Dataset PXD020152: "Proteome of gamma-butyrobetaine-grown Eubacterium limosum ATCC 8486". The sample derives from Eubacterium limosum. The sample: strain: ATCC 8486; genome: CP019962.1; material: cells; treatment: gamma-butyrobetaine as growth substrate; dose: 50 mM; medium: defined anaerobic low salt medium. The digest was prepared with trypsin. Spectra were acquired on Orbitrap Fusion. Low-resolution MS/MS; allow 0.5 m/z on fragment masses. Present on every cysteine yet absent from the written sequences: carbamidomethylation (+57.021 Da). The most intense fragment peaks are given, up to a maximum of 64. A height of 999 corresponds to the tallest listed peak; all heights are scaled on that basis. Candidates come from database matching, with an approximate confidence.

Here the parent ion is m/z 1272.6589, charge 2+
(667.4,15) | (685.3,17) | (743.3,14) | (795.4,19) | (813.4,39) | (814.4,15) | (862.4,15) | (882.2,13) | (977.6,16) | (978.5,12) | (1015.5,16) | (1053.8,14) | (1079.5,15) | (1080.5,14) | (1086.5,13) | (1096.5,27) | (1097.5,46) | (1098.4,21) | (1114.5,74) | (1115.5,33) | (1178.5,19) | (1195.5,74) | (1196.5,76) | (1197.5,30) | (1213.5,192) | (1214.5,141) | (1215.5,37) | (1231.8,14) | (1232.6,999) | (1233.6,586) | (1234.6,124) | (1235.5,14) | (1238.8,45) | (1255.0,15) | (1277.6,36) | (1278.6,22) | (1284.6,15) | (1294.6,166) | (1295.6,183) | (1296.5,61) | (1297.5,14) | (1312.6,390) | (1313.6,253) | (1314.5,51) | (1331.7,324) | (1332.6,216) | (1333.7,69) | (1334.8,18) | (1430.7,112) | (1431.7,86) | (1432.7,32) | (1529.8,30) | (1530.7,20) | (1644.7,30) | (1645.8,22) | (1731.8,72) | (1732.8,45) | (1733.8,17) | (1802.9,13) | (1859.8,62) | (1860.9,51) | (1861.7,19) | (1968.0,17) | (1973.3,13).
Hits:
#1 DQNITLGASDVVVPSADTALTTEVK | 99%
Modified residues: none | Chemical formula: C108H182N28O42 | Calculated mass: 2543.2966 Da | Precursor error: +2.6 ppm | Matched intensity: 84% | Bonds covered: 9 of 24 | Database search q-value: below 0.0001 | Order not shown by the fragments: D1-L6, G7-A8, P14-D17, T18-L20, T21-K25
Assigned peaks:
y12	1232.6
y12 13C	1233.6
b13	1312.6
y13	1331.7
b13 13C	1313.6
y13 13C	1332.6
b12	1213.5
b13-17	1295.6
b13-18	1294.6
y14	1430.7
y14 13C	1431.7
b12-17	1196.5
b11	1114.5
b12-18	1195.5
y17	1731.8
y19	1859.8
b13-17 13C	1296.5
y19 13C	1860.9
b11-17	1097.5
y17 13C	1732.8
b8	813.4
b11 13C	1115.5
y16	1644.7
y15	1529.8
b12-17 13C	1197.5
b11-18	1096.5
y16 13C	1645.8
b11-17 13C	1098.4
y15 13C	1530.7
b8-18	795.4
b20	1968.0
b6	685.3
b10	1015.5
y8	862.4
b8 13C	814.4